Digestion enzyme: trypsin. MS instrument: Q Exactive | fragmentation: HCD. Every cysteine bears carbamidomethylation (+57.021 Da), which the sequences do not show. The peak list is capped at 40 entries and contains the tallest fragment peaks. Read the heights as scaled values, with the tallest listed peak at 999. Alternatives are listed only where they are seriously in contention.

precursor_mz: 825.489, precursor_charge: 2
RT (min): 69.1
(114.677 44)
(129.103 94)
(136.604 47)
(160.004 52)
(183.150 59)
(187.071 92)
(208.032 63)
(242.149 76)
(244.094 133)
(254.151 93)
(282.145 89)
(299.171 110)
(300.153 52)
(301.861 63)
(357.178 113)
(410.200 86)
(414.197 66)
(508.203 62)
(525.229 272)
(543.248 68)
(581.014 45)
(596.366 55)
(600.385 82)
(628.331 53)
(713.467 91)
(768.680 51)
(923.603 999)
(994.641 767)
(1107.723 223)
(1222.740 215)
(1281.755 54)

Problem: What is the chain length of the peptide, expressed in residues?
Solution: A total of 16 residues.

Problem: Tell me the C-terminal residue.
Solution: It is arginine (R).

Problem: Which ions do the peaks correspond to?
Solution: 600.385 is y6, 713.467 is y7 +L, 923.603 is y9 +PI, 994.641 is y10 +A, 1107.723 is y11 +I, 1222.740 is y12 +D, 187.071 is b2 +EG, 300.153 is b3 +L, 543.248 is b5 +QD, 282.145 is b3-H2O, 410.200 is b4-H2O, 525.229 is b5-H2O, 242.149 is internal LQ, 244.094 is internal QD, 299.171 is internal GLQ, 357.178 is internal LQD, 414.197 is internal GLQD

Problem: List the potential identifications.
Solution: EGLQDIAPILALLGAR
Match confidence: good

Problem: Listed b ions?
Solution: b2, b3 and b5.

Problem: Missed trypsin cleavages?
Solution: Missed cleavages: none.

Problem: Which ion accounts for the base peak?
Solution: Ion: y9. m/z: 923.603. Corresponds to the last 9 residues (PILALLGAR), charge 1+.